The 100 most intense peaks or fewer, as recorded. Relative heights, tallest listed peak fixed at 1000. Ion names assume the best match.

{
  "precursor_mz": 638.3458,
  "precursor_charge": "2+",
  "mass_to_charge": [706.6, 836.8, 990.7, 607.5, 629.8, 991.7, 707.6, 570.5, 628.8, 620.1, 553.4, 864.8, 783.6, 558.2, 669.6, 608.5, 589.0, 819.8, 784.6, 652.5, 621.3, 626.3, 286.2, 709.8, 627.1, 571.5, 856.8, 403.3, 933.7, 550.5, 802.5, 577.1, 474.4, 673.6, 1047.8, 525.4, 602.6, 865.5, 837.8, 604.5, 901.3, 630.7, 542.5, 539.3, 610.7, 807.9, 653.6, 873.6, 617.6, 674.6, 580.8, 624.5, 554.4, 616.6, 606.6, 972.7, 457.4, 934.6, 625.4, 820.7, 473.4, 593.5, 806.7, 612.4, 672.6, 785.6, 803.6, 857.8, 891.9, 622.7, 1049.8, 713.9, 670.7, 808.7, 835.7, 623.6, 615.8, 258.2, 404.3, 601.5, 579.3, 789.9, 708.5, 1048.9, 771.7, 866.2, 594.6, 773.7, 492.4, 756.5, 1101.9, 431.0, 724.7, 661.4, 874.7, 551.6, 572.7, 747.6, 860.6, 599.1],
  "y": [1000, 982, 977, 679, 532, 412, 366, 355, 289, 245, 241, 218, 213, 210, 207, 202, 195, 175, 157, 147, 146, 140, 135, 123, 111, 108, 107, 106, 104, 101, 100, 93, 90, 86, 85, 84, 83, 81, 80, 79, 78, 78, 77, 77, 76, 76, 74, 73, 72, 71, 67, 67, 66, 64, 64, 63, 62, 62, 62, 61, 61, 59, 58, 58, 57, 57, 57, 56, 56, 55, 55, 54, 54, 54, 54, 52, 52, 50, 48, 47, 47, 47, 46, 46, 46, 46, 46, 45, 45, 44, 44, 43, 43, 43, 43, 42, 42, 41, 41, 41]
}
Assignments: 258.2 -> a2, 286.2 -> b2, 403.3 -> y3, 457.4 -> b4, 542.5 -> a5, 550.5 -> y4, 551.6 -> y4 isotope, 553.4 -> b5-17, 554.4 -> b5-17 isotope, 570.5 -> b5, 571.5 -> b5 isotope, 589.0 -> y10^2, 607.5 -> y5, 608.5 -> y5 isotope, 629.8 -> precursor-18^2, 652.5 -> b6-17, 653.6 -> b6-17 isotope, 669.6 -> b6, 670.7 -> b6 isotope, 706.6 -> y6, 707.6 -> y6 isotope, 819.8 -> y7, 820.7 -> y7 isotope, 873.6 -> b8, 874.7 -> b8 isotope, 933.7 -> y8, 934.6 -> y8 isotope, 990.7 -> y9, 991.7 -> y9 isotope, 1101.9 -> b10
Top candidate: VWGNIVGFVER (99%)
PTMs: none | Matched intensity: 51% | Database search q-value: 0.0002 | Stretches of unproven order: V9-E10

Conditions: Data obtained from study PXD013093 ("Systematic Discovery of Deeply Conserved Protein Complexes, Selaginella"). Origin (species): Selaginella moellendorffii. Sample details: run type: fraction series; material: green tissue; extract: native protein extract, size exclusion chromatography; fraction: SEC fraction 06. Protease: trypsin. The peptides were measured on Orbitrap Fusion Lumos. Fragment tolerance: 0.5 m/z.